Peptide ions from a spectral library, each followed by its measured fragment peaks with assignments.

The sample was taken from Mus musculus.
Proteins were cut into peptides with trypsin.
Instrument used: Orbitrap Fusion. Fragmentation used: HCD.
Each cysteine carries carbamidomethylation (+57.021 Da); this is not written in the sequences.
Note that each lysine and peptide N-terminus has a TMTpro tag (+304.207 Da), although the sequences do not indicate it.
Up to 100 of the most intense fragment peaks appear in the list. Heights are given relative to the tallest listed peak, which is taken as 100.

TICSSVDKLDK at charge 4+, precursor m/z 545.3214
110.072 (9)
116.017 (6)
120.077 (4)
120.081 (45)
139.051 (4)
157.061 (7)
157.134 (6)
159.113 (8) = internal SV-CO
159.868 (4)
173.496 (36)
173.505 (15)
175.119 (9)
184.197 (4)
187.108 (5) = internal SV
203.144 (5)
215.103 (4) = internal VD
230.171 (21)
232.177 (4)
233.181 (9)
235.120 (9)
246.180 (5)
251.172 (6)
260.177 (5)
263.103 (4)
268.691 (6)
288.671 (6)
294.689 (4)
302.137 (6) = internal SVD
305.216 (46) = tag ion
323.225 (5)
324.188 (9)
329.200 (9)
338.205 (8)
340.193 (14)
340.449 (4)
363.711 (6)
371.196 (6)
376.252 (6)
385.196 (14)
388.254 (10)
388.289 (33)
398.222 (4)
405.317 (6)
406.263 (82) = b1
418.221 (8)
420.242 (7)
420.714 (11)
444.752 (8)
450.318 (5)
451.322 (87) = y1
463.286 (5)
476.285 (6)
491.354 (13) = a2
500.731 (7)
501.336 (10) = b2-H2O
505.297 (7)
518.344 (8)
519.348 (95) = b2
520.345 (9)
524.367 (4)
534.271 (5)
535.271 (40)
536.375 (6)
548.339 (35) = y2-H2O
556.372 (32) = y4++
565.347 (10)
566.349 (100) = y2
576.333 (19)
587.366 (5)
588.369 (23)
613.384 (8)
613.886 (72) = y5++
632.305 (16)
647.368 (13)
651.379 (7) = a3
661.422 (13) = y3-H2O
663.420 (22) = y6++
679.376 (28) = b3
679.434 (26) = y3
703.339 (31)
706.935 (12) = y7++
713.418 (11)
718.407 (32)
744.428 (6)
748.403 (20) = b4-H2O
750.435 (22)
766.409 (14) = b4
776.448 (8) = internal DKLD
816.424 (14)
817.485 (7)
821.468 (6) = y9-H2O++
825.450 (9) = a5
834.430 (6)
835.434 (36) = b5-H2O
853.443 (23) = b5
950.606 (6)
1066.624 (9)
1071.651 (5)
1139.281 (5)
1408.508 (5)
Reliability: 0.99

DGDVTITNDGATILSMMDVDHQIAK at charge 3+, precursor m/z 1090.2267
100.711 (6)
102.040 (6)
104.278 (8)
110.071 (12) = imm(H)
114.655 (7)
123.063 (8)
138.055 (11)
144.387 (9)
161.726 (10)
172.018 (10)
173.503 (78)
181.455 (11)
187.145 (13)
199.072 (11)
204.087 (10)
216.100 (10) = internal TN
230.171 (17)
296.380 (11)
305.215 (25) = tag ion
311.730 (12)
330.131 (12) = internal DVD
361.199 (11)
367.584 (11)
377.280 (12)
381.150 (14) = internal DHQ
387.704 (12)
388.149 (16) = internal TNDG
388.289 (14)
420.242 (24) = b1
444.243 (15)
450.784 (26) = y5++
451.322 (80) = y1
458.189 (22)
476.888 (12)
522.359 (69) = y2
592.292 (57) = b3
621.251 (22)
635.444 (70) = y3
646.822 (15)
664.365 (12)
673.825 (15)
691.361 (53) = b4
714.850 (17)
763.503 (30) = y4
774.399 (38) = b5-H2O
780.398 (18)
789.912 (14) = y11++
792.410 (47) = b5
802.212 (11)
865.503 (17)
887.480 (24) = b6-H2O
900.558 (31) = y5
905.493 (100) = b6
1006.540 (21) = b7
1015.592 (22) = y6
1017.541 (14) = y16++
1080.329 (13)
1114.665 (16) = y7
1183.111 (17)
1218.082 (12)
1229.687 (17) = y8
1235.615 (20) = b9
1333.625 (28)
1360.729 (13) = y9
1446.702 (22) = b12-H2O
1578.796 (23) = y11
1691.877 (17) = y12
1776.326 (13)
1793.078 (13)
1827.348 (12)
Reliability: 0.99

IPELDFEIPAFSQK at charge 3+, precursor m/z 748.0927
101.071 (8) = imm(Q)
102.055 (6) = imm(E)
118.585 (5)
120.081 (86) = imm(F)
121.363 (4)
136.076 (7)
139.466 (5)
141.103 (13) = internal PA-CO
144.302 (4)
152.348 (5)
155.583 (5)
159.092 (6)
169.098 (36) = internal PA
169.134 (8)
173.496 (90)
173.505 (45)
211.144 (7) = internal IP
216.098 (6) = internal SQ
227.104 (7) = internal PE
229.155 (15)
235.109 (16) = internal FS
242.151 (10)
250.771 (6)
274.814 (7)
277.119 (11) = internal FE
305.216 (17) = tag ion
316.167 (6) = internal PAF
373.607 (7)
379.244 (7)
388.288 (12)
390.304 (20) = a1
418.300 (100) = b1
424.231 (7)
436.256 (8)
436.758 (13)
451.322 (66) = y1
453.272 (7)
455.216 (20) = internal PELD
476.261 (11)
476.300 (12)
476.335 (9)
491.289 (27) = y6++
500.991 (7)
508.347 (10)
513.005 (6)
562.353 (15) = y2-NH3
575.350 (9)
579.381 (27) = y2
586.368 (14)
611.353 (9)
632.438 (8)
644.398 (32) = b3
646.384 (8)
666.414 (41) = y3
688.438 (11)
693.429 (8)
731.326 (7) = internal PELDFE
757.479 (15) = b4
763.508 (8)
764.381 (8)
764.510 (15)
777.074 (6)
813.484 (27) = y4
871.509 (8)
872.508 (100) = b5
884.528 (16) = y5
943.578 (7)
972.603 (8)
981.572 (91) = y6
1019.576 (17) = b6
1035.162 (7)
1148.620 (51) = b7
1261.709 (8) = b8
Reliability: 0.99